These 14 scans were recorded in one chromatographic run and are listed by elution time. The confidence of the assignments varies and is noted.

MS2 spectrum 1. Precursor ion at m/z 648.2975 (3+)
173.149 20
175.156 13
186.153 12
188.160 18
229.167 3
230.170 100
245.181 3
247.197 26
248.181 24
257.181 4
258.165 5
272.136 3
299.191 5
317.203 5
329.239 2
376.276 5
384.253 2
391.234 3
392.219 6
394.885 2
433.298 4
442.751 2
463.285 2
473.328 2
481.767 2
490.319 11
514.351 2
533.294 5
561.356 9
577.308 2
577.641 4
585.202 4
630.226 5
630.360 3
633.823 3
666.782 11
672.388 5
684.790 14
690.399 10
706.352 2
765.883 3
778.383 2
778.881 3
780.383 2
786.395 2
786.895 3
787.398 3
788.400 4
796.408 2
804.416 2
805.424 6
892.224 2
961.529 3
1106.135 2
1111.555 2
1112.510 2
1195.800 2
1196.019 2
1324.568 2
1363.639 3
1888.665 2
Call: [TMT6plex]-S[Phospho]FS[Phospho]RDRDEAGGK[TMT6plex]
Confidence: fairly high
Could also be: none
What each peak is:
- cleaved tag, 230.170
- y1, 376.276
- y2, 433.298
- y3, 490.319
- y4, 561.356
- y5-H2O, 672.388
- y5, 690.399
- y6-NH3, 788.400
- y6, 805.424
- y7, 961.529

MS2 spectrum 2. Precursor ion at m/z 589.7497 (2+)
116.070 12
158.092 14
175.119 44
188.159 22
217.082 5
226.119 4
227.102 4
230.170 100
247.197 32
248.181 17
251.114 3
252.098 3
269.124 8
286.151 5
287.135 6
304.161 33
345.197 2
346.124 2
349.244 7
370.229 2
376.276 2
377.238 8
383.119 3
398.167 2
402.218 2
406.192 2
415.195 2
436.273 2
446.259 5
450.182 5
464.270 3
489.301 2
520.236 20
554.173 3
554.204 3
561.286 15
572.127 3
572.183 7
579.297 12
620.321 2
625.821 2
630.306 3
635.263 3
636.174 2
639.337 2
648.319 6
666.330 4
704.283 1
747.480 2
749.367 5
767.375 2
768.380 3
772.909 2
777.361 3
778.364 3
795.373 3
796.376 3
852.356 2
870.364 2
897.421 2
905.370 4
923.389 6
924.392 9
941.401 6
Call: [TMT6plex]-FS[Phospho]DSEER
Confidence: high
Could also be: none
What each peak is:
- y1-NH3, 158.092
- y1, 175.119
- cleaved tag, 230.170
- y2-H2O, 286.151
- y2-NH3, 287.135
- y2, 304.161
- int. SEE, 346.124
- a1, 349.244
- b1, 377.238
- y3-H2O, 415.195
- b2-H3PO4, 446.259
- y4, 520.236
- b3-H3PO4, 561.286
- y5, 635.263
- b4-H3PO4, 648.319
- y6-H3PO4, 704.283
- b5-H3PO4, 777.361

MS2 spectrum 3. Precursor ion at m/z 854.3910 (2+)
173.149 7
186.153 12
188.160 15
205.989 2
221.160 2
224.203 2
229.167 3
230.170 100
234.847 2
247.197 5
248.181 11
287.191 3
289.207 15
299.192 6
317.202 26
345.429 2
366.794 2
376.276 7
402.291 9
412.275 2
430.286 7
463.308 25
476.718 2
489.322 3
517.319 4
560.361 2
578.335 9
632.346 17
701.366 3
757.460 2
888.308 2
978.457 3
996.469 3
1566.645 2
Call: [TMT6plex]-SLSDS[Phospho]ESDDSK[TMT6plex]
Confidence: low
Could also be: [TMT6plex]-SLSDSES[Phospho]DDSK[TMT6plex] - low
The site of the modification is ambiguous.
What each peak is for the first candidate:
- cleaved tag, 230.170
- a1, 289.207
- b1, 317.202
- y1, 376.276
- a2, 402.291
- b2-H2O, 412.275
- b2, 430.286
- y2, 463.308
- a3, 489.322
- b3, 517.319
- y3, 578.335
- b4, 632.346
- b5-H3PO4, 701.366
- y7-H3PO4, 978.457

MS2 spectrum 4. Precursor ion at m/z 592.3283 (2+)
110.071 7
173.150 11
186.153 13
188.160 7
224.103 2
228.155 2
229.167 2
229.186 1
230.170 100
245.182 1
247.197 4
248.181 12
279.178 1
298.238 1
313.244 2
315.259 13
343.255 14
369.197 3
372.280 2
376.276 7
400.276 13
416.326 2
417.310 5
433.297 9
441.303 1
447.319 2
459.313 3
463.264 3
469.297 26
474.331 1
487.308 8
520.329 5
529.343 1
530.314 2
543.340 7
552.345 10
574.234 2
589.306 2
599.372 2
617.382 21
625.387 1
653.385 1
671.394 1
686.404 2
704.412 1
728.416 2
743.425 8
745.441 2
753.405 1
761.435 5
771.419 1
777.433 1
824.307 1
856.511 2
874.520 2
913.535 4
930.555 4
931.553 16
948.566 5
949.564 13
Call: [TMT6plex]-LGS[Phospho]PSGK[TMT6plex]
Confidence: high
Could also be: none
What each peak is:
- cleaved tag, 230.170
- a1, 315.259
- b1, 343.255
- a2, 372.280
- y1, 376.276
- b2, 400.276
- y2, 433.297
- b3-H3PO4, 469.297
- y3, 520.329
- precursor-H3PO4++, 543.340
- y4-H2O, 599.372
- y4, 617.382
- b5-H3PO4, 653.385
- y5-H3PO4, 686.404
- y6-H3PO4, 743.425

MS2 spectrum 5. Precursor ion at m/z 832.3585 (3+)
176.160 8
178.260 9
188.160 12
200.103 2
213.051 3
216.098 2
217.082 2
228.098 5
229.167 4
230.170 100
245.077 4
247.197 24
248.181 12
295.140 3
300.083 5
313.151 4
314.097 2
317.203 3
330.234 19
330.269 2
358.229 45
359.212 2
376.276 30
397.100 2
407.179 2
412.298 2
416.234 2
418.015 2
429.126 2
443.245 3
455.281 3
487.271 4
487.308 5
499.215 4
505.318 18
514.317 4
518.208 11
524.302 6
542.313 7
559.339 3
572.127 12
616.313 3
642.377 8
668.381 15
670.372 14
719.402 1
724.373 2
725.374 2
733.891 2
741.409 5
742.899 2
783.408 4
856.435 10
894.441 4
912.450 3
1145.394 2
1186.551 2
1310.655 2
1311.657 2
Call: [TMT6plex]-QPSQADTGGDDS[Phospho]DEDYEK[TMT6plex]
Confidence: fairly high
Could also be: [TMT6plex]-QPSQADT[Phospho]GGDDSDEDYEK[TMT6plex] - very low
The site of the modification is ambiguous.
What each peak is for the first candidate:
- int. QA, 200.103
- int. SQ, 216.098
- int. DT, 217.082
- cleaved tag, 230.170
- int. DE, 245.077
- int. PSQ-H2O, 295.140
- int. PSQ, 313.151
- a1, 330.234
- b1, 358.229
- y1, 376.276
- b2, 455.281
- y2-H2O, 487.308
- int. PSQAD, 499.215
- y2, 505.318
- a3, 514.317
- b3-H2O, 524.302
- b3, 542.313
- a4, 642.377
- y3, 668.381
- b4, 670.372
- b5, 741.409
- y4, 783.408
- b6, 856.435
- y5-H2O, 894.441
- y5, 912.450
- b10, 1186.551

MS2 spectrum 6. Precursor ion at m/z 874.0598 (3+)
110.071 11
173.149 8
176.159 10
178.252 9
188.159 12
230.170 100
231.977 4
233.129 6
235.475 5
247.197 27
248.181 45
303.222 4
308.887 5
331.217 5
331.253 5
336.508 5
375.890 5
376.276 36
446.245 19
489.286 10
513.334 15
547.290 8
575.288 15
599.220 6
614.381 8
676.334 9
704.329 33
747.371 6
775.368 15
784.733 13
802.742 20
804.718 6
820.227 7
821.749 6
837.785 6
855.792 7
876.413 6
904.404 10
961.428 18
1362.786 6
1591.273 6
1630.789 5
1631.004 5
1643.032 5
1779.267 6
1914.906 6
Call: [TMT6plex]-TDEEAEGPYS[Phospho]DNEM[Oxidation]LTHK[TMT6plex]
Confidence: medium
Could also be: [TMT6plex]-TDEEAEGPY[Phospho]SDNEM[Oxidation]LTHK[TMT6plex] - very low
The site of the modification is ambiguous.
What each peak is for the first candidate:
- imm. H, 110.071
- cleaved tag, 230.170
- a1, 303.222
- b1, 331.217
- y1, 376.276
- b2, 446.245
- y2, 513.334
- a3, 547.290
- b3, 575.288
- y3, 614.381
- a4, 676.334
- b4, 704.329
- a5, 747.371
- b5, 775.368
- a6, 876.413
- b6, 904.404
- b7, 961.428

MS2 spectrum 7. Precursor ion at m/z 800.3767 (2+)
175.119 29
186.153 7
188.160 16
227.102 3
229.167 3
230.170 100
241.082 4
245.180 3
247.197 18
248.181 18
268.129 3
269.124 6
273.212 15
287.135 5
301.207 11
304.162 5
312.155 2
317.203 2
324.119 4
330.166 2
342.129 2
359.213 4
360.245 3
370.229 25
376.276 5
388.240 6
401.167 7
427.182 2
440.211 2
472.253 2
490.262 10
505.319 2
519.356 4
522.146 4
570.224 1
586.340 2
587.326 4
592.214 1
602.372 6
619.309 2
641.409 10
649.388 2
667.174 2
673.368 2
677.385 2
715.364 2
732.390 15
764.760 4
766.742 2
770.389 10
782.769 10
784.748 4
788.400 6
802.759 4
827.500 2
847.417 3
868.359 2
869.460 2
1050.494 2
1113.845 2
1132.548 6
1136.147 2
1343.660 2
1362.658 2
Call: [TMT6plex]-AS[Phospho]PTSDIESVER
Confidence: low
Could also be: [TMT6plex]-ASPTS[Phospho]DIESVER - low
The site of the modification is ambiguous.
What each peak is for the first candidate:
- y1, 175.119
- cleaved tag, 230.170
- a1, 273.212
- y2-NH3, 287.135
- b1, 301.207
- y2, 304.162
- int. IES-H2O, 312.155
- int. IES, 330.166
- b2-H3PO4, 370.229
- int. PTSD, 401.167
- a2, 440.211
- y4-H2O, 472.253
- y4, 490.262
- y5, 619.309
- y6-NH3, 715.364
- y6, 732.390
- b6-H3PO4, 770.389
- y7, 847.417
- b6, 868.359
- y10, 1132.548

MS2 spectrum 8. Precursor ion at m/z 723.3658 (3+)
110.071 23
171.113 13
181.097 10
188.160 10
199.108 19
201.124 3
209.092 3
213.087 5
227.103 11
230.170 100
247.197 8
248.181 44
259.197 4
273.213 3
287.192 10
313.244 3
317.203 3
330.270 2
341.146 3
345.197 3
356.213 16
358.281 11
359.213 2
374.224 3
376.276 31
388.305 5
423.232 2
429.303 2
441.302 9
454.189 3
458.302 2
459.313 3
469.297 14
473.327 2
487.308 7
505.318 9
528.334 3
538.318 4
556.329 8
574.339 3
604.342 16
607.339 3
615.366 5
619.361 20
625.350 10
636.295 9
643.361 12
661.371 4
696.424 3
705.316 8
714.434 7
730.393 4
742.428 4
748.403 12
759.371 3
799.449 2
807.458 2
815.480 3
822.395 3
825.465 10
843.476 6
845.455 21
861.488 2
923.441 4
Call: [TMT6plex]-GSLSSVTPS[Phospho]PTPENEK[TMT6plex]
Confidence: low
Could also be: [TMT6plex]-GS[Phospho]LSSVTPSPTPENEK[TMT6plex] - very low; [TMT6plex]-GSLSSVTPSPT[Phospho]PENEK[TMT6plex] - very low; [TMT6plex]-GSLSSVT[Phospho]PSPTPENEK[TMT6plex] - very low
The site of the modification is ambiguous.
What each peak is for the first candidate:
- cleaved tag, 230.170
- a1, 259.197
- b1, 287.192
- int. PEN, 341.146
- b2-H2O, 356.213
- b2, 374.224
- y1, 376.276
- y5++, 423.232
- a3, 459.313
- b3-H2O, 469.297
- b3, 487.308
- y2, 505.318
- b4-H2O, 556.329
- b4, 574.339
- y3, 619.361
- b5-H2O, 643.361
- b5, 661.371
- y4-H2O, 730.393
- b6-H2O, 742.428
- y4, 748.403
- b7-H2O, 843.476
- y5, 845.455
- b7, 861.488

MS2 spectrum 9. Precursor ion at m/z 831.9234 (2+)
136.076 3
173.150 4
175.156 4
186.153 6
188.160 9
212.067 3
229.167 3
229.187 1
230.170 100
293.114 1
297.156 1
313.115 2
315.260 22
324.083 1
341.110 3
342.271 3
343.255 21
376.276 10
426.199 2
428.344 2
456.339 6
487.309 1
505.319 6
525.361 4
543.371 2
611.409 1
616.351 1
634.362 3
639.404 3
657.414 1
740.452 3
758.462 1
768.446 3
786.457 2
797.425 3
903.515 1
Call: [TMT6plex]-ILSNEY[Phospho]EEK[TMT6plex]
Confidence: fairly high
Could also be: [TMT6plex]-ILS[Phospho]NEYEEK[TMT6plex] - very low
The site of the modification is ambiguous.
What each peak is for the first candidate:
- imm. Y, 136.076
- cleaved tag, 230.170
- a1, 315.260
- b1, 343.255
- y1, 376.276
- a2, 428.344
- b2, 456.339
- y2-H2O, 487.309
- y2, 505.319
- b3-H2O, 525.361
- b3, 543.371
- y3-H2O, 616.351
- y3, 634.362
- b4-H2O, 639.404
- b4, 657.414
- a5, 758.462
- b5-H2O, 768.446
- b5, 786.457

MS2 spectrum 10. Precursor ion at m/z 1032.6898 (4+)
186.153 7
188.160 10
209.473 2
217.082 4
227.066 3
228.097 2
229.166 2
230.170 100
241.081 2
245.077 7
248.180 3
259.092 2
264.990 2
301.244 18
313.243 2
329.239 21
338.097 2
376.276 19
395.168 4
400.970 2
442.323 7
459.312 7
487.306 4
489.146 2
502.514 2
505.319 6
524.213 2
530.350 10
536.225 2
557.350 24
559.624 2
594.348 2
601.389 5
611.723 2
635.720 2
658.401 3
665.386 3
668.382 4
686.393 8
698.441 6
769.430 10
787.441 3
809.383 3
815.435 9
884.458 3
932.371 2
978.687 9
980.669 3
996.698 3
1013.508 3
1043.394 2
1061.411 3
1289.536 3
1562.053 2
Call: [TMT6plex]-VLDEEGS[Phospho]EREFDEDS[Phospho]DEK[TMT6plex]EEEEDTYEK[TMT6plex]
Confidence: fairly high
Could also be: none
What each peak is:
- cleaved tag, 230.170
- a1, 301.244
- b1, 329.239
- y1, 376.276
- b2, 442.323
- y2-H2O, 487.306
- y2, 505.319
- b3, 557.350
- a4, 658.401
- y3, 668.382
- b4, 686.393
- y4, 769.430
- a5, 787.441
- b12-H3PO4++, 809.383
- b5, 815.435
- y5, 884.458
- y6, 1013.508

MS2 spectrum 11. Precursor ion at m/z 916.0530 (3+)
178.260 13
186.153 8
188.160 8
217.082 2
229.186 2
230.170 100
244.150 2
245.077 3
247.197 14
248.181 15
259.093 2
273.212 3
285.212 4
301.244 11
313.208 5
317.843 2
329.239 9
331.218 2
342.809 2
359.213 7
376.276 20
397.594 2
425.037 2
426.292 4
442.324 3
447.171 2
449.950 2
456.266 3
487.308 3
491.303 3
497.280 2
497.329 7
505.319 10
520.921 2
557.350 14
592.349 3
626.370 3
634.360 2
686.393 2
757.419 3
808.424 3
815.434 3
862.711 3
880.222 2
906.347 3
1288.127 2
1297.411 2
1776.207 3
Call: [TMT6plex]-VLDEEGS[Phospho]EREFDEDS[Phospho]DEK[TMT6plex]
Confidence: fairly high
Could also be: none
What each peak is:
- cleaved tag, 230.170
- a1, 301.244
- b1, 329.239
- y1, 376.276
- b2, 442.324
- y2-H2O, 487.308
- y2, 505.319
- b3, 557.350
- b4, 686.393
- b5, 815.434

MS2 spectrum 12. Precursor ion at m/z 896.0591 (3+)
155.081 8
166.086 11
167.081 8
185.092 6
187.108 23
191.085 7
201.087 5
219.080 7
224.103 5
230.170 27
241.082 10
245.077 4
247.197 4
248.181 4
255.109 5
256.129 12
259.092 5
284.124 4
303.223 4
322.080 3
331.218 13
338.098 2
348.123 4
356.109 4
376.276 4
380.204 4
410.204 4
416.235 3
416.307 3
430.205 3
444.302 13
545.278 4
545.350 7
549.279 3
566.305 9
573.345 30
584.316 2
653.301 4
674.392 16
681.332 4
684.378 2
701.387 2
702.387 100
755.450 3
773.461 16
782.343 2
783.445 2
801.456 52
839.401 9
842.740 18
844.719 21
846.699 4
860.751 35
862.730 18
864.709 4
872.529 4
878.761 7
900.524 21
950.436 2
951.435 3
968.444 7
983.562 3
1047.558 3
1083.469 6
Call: [TMT6plex]-TLEEVVM[Oxidation]AEEEDEGTDRPGS[Phospho]PA
Confidence: fairly high
Could also be: none
What each peak is:
- int. PG, 155.081
- y2, 187.108
- int. M[Oxidation]A-CO, 191.085
- int. AE, 201.087
- int. M[Oxidation]A, 219.080
- cleaved tag, 230.170
- int. EE-H2O, 241.082
- int. ED, 245.077
- y3-H3PO4, 256.129
- int. EE, 259.092
- a1, 303.223
- int. PGS[Phospho], 322.080
- b1, 331.218
- int. M[Oxidation]AE, 348.123
- y5-H3PO4, 410.204
- a2, 416.307
- int. GTDR, 430.205
- b2, 444.302
- a3, 545.350
- y6-H3PO4, 566.305
- b3, 573.345
- a4, 674.392
- y7-H3PO4, 681.332
- b4-H2O, 684.378
- b4, 702.387
- a5, 773.461
- b5-H2O, 783.445
- b5, 801.456
- y9-H3PO4, 839.401
- a6, 872.529
- b6, 900.524
- y10-H3PO4, 968.444
- b7-CH4SO, 983.562
- b7, 1047.558
- y11-H3PO4, 1083.469

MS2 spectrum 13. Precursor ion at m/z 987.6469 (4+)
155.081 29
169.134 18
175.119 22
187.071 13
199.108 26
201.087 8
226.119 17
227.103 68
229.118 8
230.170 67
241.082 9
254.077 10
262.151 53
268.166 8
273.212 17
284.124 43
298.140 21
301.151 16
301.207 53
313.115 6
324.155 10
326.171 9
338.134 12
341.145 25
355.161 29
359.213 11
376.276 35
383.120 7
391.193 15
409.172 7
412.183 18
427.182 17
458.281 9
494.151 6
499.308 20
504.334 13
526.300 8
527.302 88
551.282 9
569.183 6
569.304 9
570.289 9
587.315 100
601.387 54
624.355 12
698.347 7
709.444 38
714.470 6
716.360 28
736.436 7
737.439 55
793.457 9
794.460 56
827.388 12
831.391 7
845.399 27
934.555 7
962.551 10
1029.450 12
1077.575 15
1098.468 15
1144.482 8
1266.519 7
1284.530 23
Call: [TMT6plex]-EVEEDS[Phospho]EDEEM[Oxidation]S[Phospho]EDEEDDSSGEEVVIPQK[TMT6plex]
Confidence: very low
Could also be: [TMT6plex]-EVEEDS[Phospho]EDEEM[Oxidation]SEDEEDDS[Phospho]SGEEVVIPQK[TMT6plex] - very low; [TMT6plex]-EVEEDS[Phospho]EDEEM[Oxidation]SEDEEDDSS[Phospho]GEEVVIPQK[TMT6plex] - very low
The site of the modification is ambiguous.
What each peak is for the first candidate:
- cleaved tag, 230.170
- b1, 359.213
- y1, 376.276
- b2, 458.281
- y2, 504.334
- y3, 601.387
- y4, 714.470
- b4, 716.360
- b5, 831.391
- b7-H3PO4, 1029.450
- b8-H3PO4, 1144.482

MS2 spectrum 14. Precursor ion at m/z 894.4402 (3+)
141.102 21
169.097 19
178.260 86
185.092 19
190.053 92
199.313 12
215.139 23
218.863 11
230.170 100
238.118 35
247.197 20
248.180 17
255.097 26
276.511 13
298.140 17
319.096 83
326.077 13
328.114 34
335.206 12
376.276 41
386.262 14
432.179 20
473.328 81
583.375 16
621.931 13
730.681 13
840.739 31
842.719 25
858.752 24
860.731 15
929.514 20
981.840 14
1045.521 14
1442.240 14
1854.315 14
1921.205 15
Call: [Acetyl]-M[Oxidation]ELILSTS[Phospho]PAELTLDPAC[Carbamidomethyl]QPK[TMT6plex]
Confidence: low
Could also be: [Acetyl]-M[Oxidation]ELILS[Phospho]TSPAELTLDPAC[Carbamidomethyl]QPK[TMT6plex] - very low; [Acetyl]-M[Oxidation]ELILSTSPAELT[Phospho]LDPAC[Carbamidomethyl]QPK[TMT6plex] - very low; [Acetyl]-M[Oxidation]ELILST[Phospho]SPAELTLDPAC[Carbamidomethyl]QPK[TMT6plex] - very low
The site of the modification is ambiguous.
What each peak is for the first candidate:
- b1, 190.053
- cleaved tag, 230.170
- b2-CH4SO, 255.097
- int. PAE, 298.140
- b2, 319.096
- y1, 376.276
- b3, 432.179
- y2, 473.328
- y3-H2O, 583.375
- y6, 929.514

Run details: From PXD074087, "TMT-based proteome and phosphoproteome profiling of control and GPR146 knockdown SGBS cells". Organism(s): Homo sapiens. Urea lysis, TCEP/chloroacetamide, Lys-C/trypsin digestion, HLB desalting; TiO2 phosphopeptide enrichment; TMT6plex labelling, pooling, high-pH RP fractionation; nLC1000 with 50 cm EasySpray C18, 70 min gradient, Orbitrap Fusion Lumos DDA positive mode, HCD. Conditions of this sample: strain: SGBS; material: preadipocyte cells; extract: TiO2-enriched phosphopeptides; multiplexed conditions: control and GPR146 knockdown, 3 replicates each. Proteolysis: trypsin. For these measurements the instrument was Orbitrap Fusion Lumos and fragmentation was done by HCD.